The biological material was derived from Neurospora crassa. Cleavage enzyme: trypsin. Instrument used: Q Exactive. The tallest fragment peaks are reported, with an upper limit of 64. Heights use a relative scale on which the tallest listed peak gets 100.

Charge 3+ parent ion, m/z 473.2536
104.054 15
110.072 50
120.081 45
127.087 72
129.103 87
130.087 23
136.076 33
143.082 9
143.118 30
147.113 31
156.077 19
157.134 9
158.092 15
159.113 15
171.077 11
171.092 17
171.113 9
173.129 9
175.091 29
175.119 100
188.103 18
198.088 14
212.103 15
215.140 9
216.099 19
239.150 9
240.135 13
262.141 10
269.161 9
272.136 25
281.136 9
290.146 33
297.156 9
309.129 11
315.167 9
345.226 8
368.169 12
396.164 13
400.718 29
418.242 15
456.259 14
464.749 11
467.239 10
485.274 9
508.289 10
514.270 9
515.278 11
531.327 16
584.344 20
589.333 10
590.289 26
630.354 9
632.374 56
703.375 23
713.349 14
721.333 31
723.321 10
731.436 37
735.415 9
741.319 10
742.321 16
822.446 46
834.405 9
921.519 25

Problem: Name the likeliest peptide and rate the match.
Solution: KEAVGVIMGKDDR
Chance of being right: 99%
Also possible: none close

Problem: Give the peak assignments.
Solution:
175.119 y1
290.146 y2
590.289 y5
721.333 y6
834.405 y7
467.239 y8(2+)
485.274 b5
584.344 b6
158.092 y1-17
272.136 y2-18
240.135 b2-18
104.054 immonium M

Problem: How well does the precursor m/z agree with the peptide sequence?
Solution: Against the calculated m/z of 473.2538, the error is -0.4 ppm.

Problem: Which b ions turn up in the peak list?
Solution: b5 and b6.

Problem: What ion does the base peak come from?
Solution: That's y1 at m/z 175.119, in other words the last residue (R), charge 1+.